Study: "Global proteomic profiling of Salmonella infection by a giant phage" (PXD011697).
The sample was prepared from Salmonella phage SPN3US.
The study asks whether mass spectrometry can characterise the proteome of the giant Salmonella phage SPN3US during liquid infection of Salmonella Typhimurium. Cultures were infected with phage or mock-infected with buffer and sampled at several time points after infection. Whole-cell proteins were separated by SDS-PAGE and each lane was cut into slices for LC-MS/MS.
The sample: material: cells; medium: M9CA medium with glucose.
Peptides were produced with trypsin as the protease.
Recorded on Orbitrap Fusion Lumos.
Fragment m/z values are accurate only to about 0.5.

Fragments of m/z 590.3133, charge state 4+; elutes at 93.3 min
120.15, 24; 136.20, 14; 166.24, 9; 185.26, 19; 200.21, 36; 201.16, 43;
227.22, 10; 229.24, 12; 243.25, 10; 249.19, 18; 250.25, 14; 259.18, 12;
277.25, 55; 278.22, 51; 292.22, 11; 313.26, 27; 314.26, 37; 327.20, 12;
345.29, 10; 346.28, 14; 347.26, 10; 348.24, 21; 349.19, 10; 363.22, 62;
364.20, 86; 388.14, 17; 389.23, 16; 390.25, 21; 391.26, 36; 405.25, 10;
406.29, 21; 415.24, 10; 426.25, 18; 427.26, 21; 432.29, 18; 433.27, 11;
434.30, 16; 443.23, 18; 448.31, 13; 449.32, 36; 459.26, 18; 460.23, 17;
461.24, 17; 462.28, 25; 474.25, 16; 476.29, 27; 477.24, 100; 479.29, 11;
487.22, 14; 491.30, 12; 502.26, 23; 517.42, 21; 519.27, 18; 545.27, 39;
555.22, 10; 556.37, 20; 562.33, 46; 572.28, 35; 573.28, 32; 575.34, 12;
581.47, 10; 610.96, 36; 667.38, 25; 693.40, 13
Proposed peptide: DLEEIPDNVIADLDIHPVK[+57.0215]R
Match probability: 35%
Alternative assignments: none of these - 65%
Neutral mass: 2357.224 Da
Fragment annotation:
y3 459.26
y4 556.37
y5 693.40
y10²⁺ 610.96
y11²⁺ 667.38
b2 229.24
b4 487.22
a2 201.16